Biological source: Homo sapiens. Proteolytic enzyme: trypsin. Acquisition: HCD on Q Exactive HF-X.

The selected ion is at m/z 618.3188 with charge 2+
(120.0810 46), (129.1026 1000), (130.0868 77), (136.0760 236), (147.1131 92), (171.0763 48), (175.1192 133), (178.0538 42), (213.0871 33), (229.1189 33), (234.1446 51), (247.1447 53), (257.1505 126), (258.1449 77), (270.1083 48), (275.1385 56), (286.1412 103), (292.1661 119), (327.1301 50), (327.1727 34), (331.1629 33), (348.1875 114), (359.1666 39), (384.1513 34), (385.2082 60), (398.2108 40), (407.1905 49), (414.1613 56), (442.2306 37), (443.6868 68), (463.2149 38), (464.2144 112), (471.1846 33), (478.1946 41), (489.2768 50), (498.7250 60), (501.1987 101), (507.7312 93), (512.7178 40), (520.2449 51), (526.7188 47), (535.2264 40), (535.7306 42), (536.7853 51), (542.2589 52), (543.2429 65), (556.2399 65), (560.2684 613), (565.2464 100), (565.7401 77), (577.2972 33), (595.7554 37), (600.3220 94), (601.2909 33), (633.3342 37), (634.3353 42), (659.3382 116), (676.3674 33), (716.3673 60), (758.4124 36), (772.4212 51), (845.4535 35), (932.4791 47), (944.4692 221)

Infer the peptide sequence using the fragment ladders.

Converting the precursor at m/z 618.3188 (2+) to neutral mass gives 1234.623 Da.

Reading from the C-terminal end, the y series starts at water plus a proton (19.018):
y1 147.1131: +128.0953 = K
y2 234.1446: +87.0315 = S
y3 348.1875: +114.0429 = N
y4 463.2149: +115.0274 = D
y5 560.2684: +97.0535 = P
y6 659.3382: +99.0698 = V
y7 772.4212: +113.0830 = L/I
y8 944.4692: +172.0480 = D(+57.02)
What remains between the final y ion and the whole peptide (MH+)? 291.16 = possibly K + Y

From a start of one proton (1.007), the b ions read from the N-terminal end:
b2 292.1661: +291.1588 = possibly K + Y
b3 464.2144: +172.0483 = D(+57.02)
b4 577.2972: +113.0828 = L/I
b5 676.3674: +99.0702 = V

The steps fix <gap 291.1588>D(cam)LVPDNSK, where a mass stands for residues that they leave open. Mass does not tell L from I, so L stands for either.

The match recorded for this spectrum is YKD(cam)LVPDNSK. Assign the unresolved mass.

291.1588: YK, 291.158 by calculation
Its calculated mass is 1234.619 Da, and the precursor gives 1234.623.

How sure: probable
Marked peaks: 129.1026 is y1-H2O; 130.0868 is y1-NH3; 136.0760 is imm. Y; 147.1131 is y1; 234.1446 is y2; 275.1385 is b2-NH3; 292.1661 is b2; 327.1301 is int(PDN); 331.1629 is y3-NH3; 348.1875 is y3; 385.2082 is int(D(cam)LV); 414.1613 is int(PDNS); 463.2149 is y4; 464.2144 is b3; 536.7853 is y9 2+; 542.2589 is y5-H2O; 543.2429 is y5-NH3; 560.2684 is y5; 577.2972 is b4; 659.3382 is y6; 676.3674 is b5; 772.4212 is y7; 944.4692 is y8